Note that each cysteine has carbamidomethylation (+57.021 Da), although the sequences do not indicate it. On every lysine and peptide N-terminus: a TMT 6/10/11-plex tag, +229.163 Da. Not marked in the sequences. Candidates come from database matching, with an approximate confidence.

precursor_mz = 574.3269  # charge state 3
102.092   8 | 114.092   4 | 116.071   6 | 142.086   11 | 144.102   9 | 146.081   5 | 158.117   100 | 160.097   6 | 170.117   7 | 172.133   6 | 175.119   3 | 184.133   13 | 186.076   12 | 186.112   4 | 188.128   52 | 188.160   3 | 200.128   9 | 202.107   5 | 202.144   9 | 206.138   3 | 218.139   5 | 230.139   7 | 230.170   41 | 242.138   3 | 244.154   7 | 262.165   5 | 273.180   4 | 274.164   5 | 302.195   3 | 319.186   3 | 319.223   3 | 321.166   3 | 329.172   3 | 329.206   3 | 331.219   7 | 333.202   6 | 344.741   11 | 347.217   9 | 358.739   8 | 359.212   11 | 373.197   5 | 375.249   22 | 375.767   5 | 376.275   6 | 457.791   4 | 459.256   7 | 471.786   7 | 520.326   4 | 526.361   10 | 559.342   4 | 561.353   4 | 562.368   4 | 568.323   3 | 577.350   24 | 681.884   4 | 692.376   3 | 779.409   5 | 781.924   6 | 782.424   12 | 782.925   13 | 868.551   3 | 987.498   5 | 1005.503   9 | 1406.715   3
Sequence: EKPESDGGSK, probability 0.99
Mods: only the fixed ones; Precursor mass error: -1.3 ppm; Explained intensity: 24%; Bonds covered: 7 of 9; Protein's organism: Mus musculus; Precursor neutral mass: 1719.959 Da; Peptide ends: one end was not made by the enzyme
Peak labels: 376.275 -> y1, 520.326 -> y3, 577.350 -> y4, 692.376 -> y5, 779.409 -> y6, 1005.503 -> y8, 681.884 -> y9²⁺, 359.212 -> b1, 358.739 -> b2²⁺, 471.786 -> b4²⁺, 559.342 -> y4-H2O, 987.498 -> y8-H2O, 331.219 -> a1, 568.323 -> parent-H2O³⁺, 230.170 -> intact tag

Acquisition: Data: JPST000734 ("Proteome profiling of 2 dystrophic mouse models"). organism=Mus musculus. Recorded for this sample: strain: C57BL/6 background; material: tibialis anterior muscle; health: mixed: healthy and Duchenne muscular dystrophy models; multiplexed genotypes: wild type, mdx, mdx52 (3 mice each); fraction: IEF fraction 58. Digested with trypsin. Recorded with HCD fragmentation (instrument: Q Exactive).